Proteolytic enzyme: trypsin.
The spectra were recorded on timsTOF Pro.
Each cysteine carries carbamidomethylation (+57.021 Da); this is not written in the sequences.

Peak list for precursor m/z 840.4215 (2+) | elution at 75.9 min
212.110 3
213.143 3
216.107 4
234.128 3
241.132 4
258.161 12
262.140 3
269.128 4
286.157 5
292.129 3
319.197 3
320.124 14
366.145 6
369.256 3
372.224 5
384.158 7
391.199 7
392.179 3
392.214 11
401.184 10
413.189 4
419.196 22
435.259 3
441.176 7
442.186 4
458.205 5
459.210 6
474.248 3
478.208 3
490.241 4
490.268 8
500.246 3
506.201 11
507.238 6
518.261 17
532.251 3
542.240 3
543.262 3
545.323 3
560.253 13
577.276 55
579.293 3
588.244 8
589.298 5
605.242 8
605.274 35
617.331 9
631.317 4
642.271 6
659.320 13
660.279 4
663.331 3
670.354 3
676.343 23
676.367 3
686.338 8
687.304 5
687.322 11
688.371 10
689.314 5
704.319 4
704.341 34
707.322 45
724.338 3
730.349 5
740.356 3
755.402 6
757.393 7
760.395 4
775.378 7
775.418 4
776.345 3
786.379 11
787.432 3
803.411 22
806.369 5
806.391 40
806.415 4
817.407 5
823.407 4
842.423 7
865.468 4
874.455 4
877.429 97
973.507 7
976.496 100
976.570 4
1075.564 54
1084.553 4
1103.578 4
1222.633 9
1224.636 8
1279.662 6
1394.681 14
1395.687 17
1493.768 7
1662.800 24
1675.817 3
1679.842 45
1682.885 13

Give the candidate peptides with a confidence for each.
WVDGFVVAVEADSSAK [confident]

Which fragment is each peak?
392.214	y4
507.238	y5
707.322	y7
806.391	y8
877.429	y9
976.496	y10
1075.564	y11
1222.633	y12
1279.662	y13
1394.681	y14
286.157	b2
401.184	b3
458.205	b4
605.274	b5
704.341	b6
803.411	b7
874.455	b8
973.507	b9
689.314	y7-18
686.338	b6-18
1084.553	b10-18
258.161	a2
577.276	a5
676.343	a6
775.418	a7
320.124	internal DGF
419.196	internal VDGF
1395.687	y14 isotope

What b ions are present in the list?
b2, b3, b4, b5, b6, b7, b8 and b9.

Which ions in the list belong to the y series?
y4, y5, y7, y8, y9, y10, y11, y12, y13 and y14.

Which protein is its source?
Vitellogenin domain-containing protein (EDS130_LOCUS8347, A0A813XL42, Adineta ricciae), residues 123 to 138 (not unique: other genes encoding it, 2).